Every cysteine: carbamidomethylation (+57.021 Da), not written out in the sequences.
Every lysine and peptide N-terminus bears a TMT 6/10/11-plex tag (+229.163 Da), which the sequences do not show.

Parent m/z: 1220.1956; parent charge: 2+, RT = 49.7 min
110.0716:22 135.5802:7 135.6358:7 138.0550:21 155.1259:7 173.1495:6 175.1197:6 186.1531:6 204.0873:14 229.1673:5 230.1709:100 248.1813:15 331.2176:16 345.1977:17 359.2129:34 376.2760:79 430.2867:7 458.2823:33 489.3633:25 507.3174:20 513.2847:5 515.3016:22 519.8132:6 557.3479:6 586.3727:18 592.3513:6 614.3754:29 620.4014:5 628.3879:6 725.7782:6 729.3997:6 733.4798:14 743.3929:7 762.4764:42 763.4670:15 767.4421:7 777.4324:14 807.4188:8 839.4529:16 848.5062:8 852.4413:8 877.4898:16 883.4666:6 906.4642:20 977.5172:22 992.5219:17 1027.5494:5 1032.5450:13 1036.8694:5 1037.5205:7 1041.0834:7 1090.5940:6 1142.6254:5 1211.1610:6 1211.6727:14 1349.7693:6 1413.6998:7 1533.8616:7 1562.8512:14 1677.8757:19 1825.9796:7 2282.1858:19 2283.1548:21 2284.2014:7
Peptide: EVGVYEALKDDSWLK
Chance of being right: 99%
Also possible: nothing close
Calculated monoisotopic mass: 2438.3666 Da; Mass error: +4.1 ppm; Matched intensity: 59%; Backbone bonds with an ion: 13 of 14; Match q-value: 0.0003; Organism: Homo sapiens; Measured neutral mass: 2438.377 Da; Order taken from the database: S12-W13
Fragment assignments: 376.2760 y1, 489.3633 y2, 762.4764 y4, 877.4898 y5, 992.5219 y6, 1349.7693 y7, 767.4421 y9++, 1825.9796 y11, 1041.0834 y14++, 359.2129 b1, 458.2823 b2, 515.3016 b3, 614.3754 b4, 777.4324 b5, 906.4642 b6, 977.5172 b7, 1090.5940 b8, 839.4529 b11++, 1032.5450 b14++, 331.2176 a1, 430.2867 a2, 586.3727 a4, 1211.6727 parent-NH3++, 230.1709 intact tag

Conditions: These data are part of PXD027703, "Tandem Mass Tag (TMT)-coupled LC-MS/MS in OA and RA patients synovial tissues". Source organism: Homo sapiens. The sample: run type: fraction series; material: synovial tissue; mixed groups: rheumatoid arthritis pools and osteoarthritis pools; extract: high pH reversed-phase peptide fraction. Peptides were produced with trypsin as the protease. Setup: Q Exactive, HCD.